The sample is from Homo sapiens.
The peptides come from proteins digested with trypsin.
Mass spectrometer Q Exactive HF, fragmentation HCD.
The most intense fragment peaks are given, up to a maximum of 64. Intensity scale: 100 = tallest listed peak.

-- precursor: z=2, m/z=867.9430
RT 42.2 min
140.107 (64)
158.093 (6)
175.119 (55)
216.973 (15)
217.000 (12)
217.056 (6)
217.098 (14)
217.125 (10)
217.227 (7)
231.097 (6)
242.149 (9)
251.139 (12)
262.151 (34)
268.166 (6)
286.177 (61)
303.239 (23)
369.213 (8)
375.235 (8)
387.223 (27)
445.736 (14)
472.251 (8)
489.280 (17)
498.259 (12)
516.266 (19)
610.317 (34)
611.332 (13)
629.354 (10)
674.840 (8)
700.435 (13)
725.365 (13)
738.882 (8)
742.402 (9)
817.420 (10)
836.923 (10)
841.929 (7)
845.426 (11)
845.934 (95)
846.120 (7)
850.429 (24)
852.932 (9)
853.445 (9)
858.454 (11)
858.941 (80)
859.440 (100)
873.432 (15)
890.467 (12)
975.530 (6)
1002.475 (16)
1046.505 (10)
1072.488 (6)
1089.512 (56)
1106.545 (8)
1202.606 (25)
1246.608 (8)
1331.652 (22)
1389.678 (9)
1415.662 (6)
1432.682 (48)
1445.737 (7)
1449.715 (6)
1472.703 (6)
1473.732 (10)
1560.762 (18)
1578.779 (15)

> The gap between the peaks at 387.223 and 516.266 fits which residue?
gap=129.043; residue=glutamate (E); residue mass=129.043

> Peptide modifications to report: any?
Yes, list propionylation on K2.

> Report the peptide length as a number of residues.
Residue count: 14.

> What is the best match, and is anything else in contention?
TK(+56.03)TEISEMNRNISR
Confidence: very likely

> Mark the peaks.
p-NH3 2+	859.440
p-H2O 2+	858.941
b2	286.177
y9-NH3	1089.512
y1	175.119
y12-NH3	1432.682
y10 2+	610.317
y2	262.151
b3	387.223
y10-NH3	1202.606
y11-NH3	1331.652
b4	516.266
b13	1560.762
y4	489.280
y8-NH3	1002.475
y7-NH3	873.432
y7 2+	445.736
y12 2+	725.365
b5-H2O	611.332
y7	890.467
b4-H2O	498.259
b7	845.426
b12	1473.732
y13 2+	817.420
b5	629.354
y6-NH3	742.402
y4-NH3	472.251
y9	1106.545
b3-H2O	369.213
y3	375.235
b10	1246.608
y11 2+	674.840
a12	1445.737
int(TE)	231.097
y1-NH3	158.093
b2-H2O	268.166
b9-H2O	1072.488
y12	1449.715

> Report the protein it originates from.
Keratin, type II cytoskeletal 8 (KRT8, P05787), residues 303 to 316.